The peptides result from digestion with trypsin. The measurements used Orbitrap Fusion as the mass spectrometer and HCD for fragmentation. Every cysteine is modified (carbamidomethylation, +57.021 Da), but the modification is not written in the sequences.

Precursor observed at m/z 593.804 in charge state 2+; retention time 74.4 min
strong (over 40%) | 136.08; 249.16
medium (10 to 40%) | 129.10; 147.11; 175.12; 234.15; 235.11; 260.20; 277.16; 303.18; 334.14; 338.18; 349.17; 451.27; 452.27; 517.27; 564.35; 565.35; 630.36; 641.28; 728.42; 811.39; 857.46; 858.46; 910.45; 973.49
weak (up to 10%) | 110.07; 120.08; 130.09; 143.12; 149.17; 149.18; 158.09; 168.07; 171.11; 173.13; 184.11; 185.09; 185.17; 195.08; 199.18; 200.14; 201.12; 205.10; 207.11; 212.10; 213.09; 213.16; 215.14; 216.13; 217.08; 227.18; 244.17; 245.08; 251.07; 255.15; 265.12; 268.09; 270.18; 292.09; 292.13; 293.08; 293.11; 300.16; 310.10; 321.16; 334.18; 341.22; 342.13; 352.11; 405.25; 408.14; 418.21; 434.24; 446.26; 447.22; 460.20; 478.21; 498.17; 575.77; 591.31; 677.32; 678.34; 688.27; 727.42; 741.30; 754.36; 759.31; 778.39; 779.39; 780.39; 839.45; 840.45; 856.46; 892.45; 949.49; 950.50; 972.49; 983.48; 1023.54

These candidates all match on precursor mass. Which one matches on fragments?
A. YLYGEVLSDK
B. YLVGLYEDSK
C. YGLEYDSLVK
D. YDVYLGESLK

Answer: B, YLVGLYEDSK. The number of matched b and y ions is 5 for A, 10 for B, 4 for C and 3 for D.

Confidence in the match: 99%
Marked peaks: [(147.11, "y1+"), (234.15, "y2+"), (349.17, "y3+"), (478.21, "y4+"), (641.28, "y5+"), (754.36, "y6+"), (811.39, "y7+"), (910.45, "y8+"), (1023.54, "y9+"), (277.16, "b2+"), (129.10, "y1-H2O+"), (130.09, "y1-NH3+"), (216.13, "y2-H2O+"), (460.20, "y4-H2O+"), (892.45, "y8-H2O+"), (249.16, "a2+"), (270.18, "LVG internal"), (334.18, "GLY internal"), (408.14, "YED internal"), (136.08, "immonium Y")]